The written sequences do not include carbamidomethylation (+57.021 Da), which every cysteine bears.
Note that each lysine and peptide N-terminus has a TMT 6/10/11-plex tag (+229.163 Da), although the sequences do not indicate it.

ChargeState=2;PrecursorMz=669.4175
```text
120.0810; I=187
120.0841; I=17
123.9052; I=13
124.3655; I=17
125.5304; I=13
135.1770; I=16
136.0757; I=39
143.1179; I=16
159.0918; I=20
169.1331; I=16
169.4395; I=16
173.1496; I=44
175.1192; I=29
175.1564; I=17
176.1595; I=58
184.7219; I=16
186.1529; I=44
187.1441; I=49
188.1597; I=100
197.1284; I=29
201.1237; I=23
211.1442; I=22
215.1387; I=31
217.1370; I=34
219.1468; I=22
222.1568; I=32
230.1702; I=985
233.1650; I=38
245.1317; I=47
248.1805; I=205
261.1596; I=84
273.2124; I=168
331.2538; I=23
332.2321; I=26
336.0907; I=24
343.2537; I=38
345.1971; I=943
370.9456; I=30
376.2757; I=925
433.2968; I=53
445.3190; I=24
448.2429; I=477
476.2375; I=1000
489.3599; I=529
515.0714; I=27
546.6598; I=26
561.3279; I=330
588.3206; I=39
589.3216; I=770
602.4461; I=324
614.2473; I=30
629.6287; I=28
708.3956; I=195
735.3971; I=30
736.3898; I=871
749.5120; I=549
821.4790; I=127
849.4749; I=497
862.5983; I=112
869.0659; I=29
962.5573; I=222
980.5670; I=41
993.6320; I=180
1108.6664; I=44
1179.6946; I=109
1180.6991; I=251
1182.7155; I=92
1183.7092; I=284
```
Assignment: DMIFLLK (near certain, 99%)
Mods: only the fixed ones
Elemental formula: C58[13C]8H110N10[15N]2O14S
Calculated mass: 1336.8194 Da
Matched intensity: 80%
Neutral mass: 1336.820 Da
Order taken from the database: none
Fragment annotation:
m/z 120.08: imm. F
m/z 217.14: int(MI-CO)
m/z 230.17: intact tag
m/z 233.17: int(IF-CO)
m/z 245.13: int(MI)
m/z 261.16: int(IF)
m/z 345.20: b(1)
m/z 376.28: y(1)
m/z 448.24: a(2)
m/z 476.24: b(2)
m/z 489.36: y(2)
m/z 561.33: a(3)
m/z 589.32: b(3)
m/z 602.45: y(3)
m/z 708.40: a(4)
m/z 736.39: b(4)
m/z 749.51: y(4)
m/z 821.48: a(5)
m/z 849.47: b(5)
m/z 862.60: y(5)
m/z 962.56: b(6)
m/z 993.63: y(6)

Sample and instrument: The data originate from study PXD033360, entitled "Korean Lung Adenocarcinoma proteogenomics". Sample species: Homo sapiens. Sample details: material: lung tissue; clinical group: never-smoker lung adenocarcinoma without EGFR or ALK alteration; extract: tryptic peptides, high-pH reversed-phase fraction, global proteome; fraction: 23. Protein digestion was performed with trypsin. Acquired on Q Exactive with HCD.